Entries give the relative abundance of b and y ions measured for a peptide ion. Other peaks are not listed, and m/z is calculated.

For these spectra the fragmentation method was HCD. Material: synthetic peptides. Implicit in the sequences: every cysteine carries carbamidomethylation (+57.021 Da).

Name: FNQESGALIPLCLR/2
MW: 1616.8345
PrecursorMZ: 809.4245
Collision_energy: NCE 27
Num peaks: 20
175.119 2 y1
262.119 6 b2
288.203 1 y2
390.177 7 b3
448.234 3 y3
519.220 6 b4
561.318 1 y4
606.252 2 b5
658.370 100 y5
678.869 2 y12^2
734.310 4 b7
771.455 22 y6
847.394 7 b8
884.539 17 y7
955.576 6 y8
960.479 6 b9
1012.597 15 y9
1099.629 24 y10
1228.672 12 y11
1356.730 2 y12

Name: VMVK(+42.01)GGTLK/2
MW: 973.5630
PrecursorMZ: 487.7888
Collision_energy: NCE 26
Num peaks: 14
147.113 4 y1
231.116 44 b2
260.197 1 y2
323.200 2 y6^2
330.185 4 b3
361.245 1 y3
372.734 31 y7^2
418.266 2 y4
438.255 27 y8^2
475.287 27 y5
500.290 3 b4
645.393 43 y6
744.461 100 y7
875.502 23 y8

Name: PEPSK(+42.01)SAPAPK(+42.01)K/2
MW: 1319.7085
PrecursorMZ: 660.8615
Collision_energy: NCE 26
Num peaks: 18
147.113 3 y1
227.103 16 b2
317.218 1 y2
414.271 16 y3
485.308 1 y4
547.814 100 y10^2
581.293 3 b5
582.361 12 y5
612.335 2 y11^2
653.398 4 y6
668.325 2 b6
739.362 4 b7
740.430 8 y7
907.452 5 b9
910.536 2 y8
997.568 2 y9
1094.620 28 y10
1174.610 2 b11

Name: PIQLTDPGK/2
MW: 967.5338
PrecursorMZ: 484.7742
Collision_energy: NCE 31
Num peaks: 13
147.113 8 y1
204.134 11 y2
211.144 15 b2
301.187 100 y3
339.203 24 b3
416.214 4 y4
452.287 5 b4
517.262 7 y5
553.334 1 b5
630.346 12 y6
668.361 11 b6
758.404 18 y7
871.488 8 y8

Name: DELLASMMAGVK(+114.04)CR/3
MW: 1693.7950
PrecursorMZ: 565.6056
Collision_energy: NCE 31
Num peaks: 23
175.119 4 y1
245.077 79 b2
335.150 10 y2
338.682 1 y4^2
358.161 30 b3
367.192 3 y5^2
402.711 5 y6^2
468.231 11 y7^2
471.245 5 b4
533.751 8 y8^2
542.282 2 b5
577.287 37 y3
612.786 14 y10^2
629.314 1 b6
669.328 12 y11^2
676.356 13 y4
725.870 4 y12^2
733.377 100 y5
804.414 58 y6
935.455 30 y7
1066.495 7 y8
1153.527 9 y9
1224.565 5 y10

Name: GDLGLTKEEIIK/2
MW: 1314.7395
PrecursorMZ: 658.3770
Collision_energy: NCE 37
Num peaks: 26
147.113 100 y1
173.056 9 b2
260.197 61 y2
286.140 29 b3
343.161 47 b4
373.281 13 y3
380.234 2 y6^2
430.758 11 y7^2
456.245 13 b5
487.300 7 y8^2
502.324 19 y4
515.811 32 y9^2
557.293 13 b6
572.353 27 y10^2
629.866 1 y11^2
631.366 28 y5
685.388 4 b7
759.461 30 y6
814.430 16 b8
860.509 58 y7
943.473 58 b9
973.593 12 y8
1030.614 34 y9
1056.557 24 b10
1143.698 3 y10
1169.641 3 b11

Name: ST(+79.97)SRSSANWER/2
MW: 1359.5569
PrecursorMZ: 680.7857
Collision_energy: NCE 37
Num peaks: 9
175.119 100 y1
304.162 9 y2
490.241 13 y3
503.247 7 y8^2
546.763 55 y9^2
604.284 18 y4
675.321 20 y5
762.353 35 y6
849.385 84 y7

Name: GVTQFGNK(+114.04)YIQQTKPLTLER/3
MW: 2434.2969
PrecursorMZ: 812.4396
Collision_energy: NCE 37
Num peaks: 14
157.097 18 b2
175.119 17 y1
258.145 10 b3
304.162 4 y2
364.719 4 y6^2
518.293 9 y4
728.430 100 y6
856.525 19 y7
866.491 8 y13^2
957.573 30 y8
1085.631 28 y9
1213.690 33 y10
1326.774 22 y11
1489.837 13 y12

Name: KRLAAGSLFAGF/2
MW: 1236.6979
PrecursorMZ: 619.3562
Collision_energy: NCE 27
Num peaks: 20
166.086 73 y1
223.108 54 y2
294.145 30 y3
342.711 4 b7^2
399.253 23 b8^2
441.213 16 y4
469.325 8 b4
472.787 65 b9^2
508.306 100 b10^2
536.817 52 b11^2
540.362 11 b5
554.297 3 y5
597.383 7 b6
641.329 4 y6
684.415 14 b7
797.499 67 b8
944.568 90 b9
1015.605 42 b10
1072.626 22 b11
1109.610 4 y11

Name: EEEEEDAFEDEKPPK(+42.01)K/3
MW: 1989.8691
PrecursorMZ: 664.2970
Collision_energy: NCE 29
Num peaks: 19
147.113 19 y1
259.092 38 b2
317.218 5 y2
388.135 5 b3
414.271 13 y3
442.248 10 y7^2
506.769 17 y8^2
511.324 100 y4
580.303 32 y9^2
615.822 21 y10^2
639.419 12 y5
673.335 36 y11^2
737.857 24 y12^2
768.461 12 y6
802.378 11 y13^2
866.899 5 y14^2
883.488 24 y7
1012.531 17 y8
1159.599 4 y9